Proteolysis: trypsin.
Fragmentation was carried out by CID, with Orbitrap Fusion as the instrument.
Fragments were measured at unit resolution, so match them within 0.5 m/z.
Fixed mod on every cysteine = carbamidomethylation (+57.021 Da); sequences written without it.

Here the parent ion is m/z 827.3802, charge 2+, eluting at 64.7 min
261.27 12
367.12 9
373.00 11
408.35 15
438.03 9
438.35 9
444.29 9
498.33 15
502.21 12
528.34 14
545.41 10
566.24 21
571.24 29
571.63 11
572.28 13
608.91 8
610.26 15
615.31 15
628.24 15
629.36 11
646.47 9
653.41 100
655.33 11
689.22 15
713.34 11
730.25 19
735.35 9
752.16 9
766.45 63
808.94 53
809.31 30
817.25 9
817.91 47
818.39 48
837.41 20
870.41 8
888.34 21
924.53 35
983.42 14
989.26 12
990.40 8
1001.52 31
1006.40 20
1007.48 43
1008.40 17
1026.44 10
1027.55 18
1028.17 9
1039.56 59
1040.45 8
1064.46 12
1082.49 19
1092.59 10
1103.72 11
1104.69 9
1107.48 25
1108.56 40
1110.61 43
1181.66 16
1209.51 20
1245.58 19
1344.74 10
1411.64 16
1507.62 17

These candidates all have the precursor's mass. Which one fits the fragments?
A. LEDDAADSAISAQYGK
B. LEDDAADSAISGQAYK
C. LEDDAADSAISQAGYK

(C)
Matched b and y ion counts: 16 for A, 16 for B and 18 for C.

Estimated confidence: 99%
Assigned peaks:
y3	367.12
y4	438.35
y5	566.24
b6	615.31
y6	653.41
b7	730.25
y7	766.45
b8	817.25
p-H2O++	818.39
y8	837.41
b9-H2O	870.41
b9	888.34
y9	924.53
b10-H2O	983.42
b10	1001.52
y10	1039.56
y10 isotope	1040.45
y11-H2O	1092.59
y11	1110.61
y12	1181.66
b14	1344.74
y14	1411.64
b15	1507.62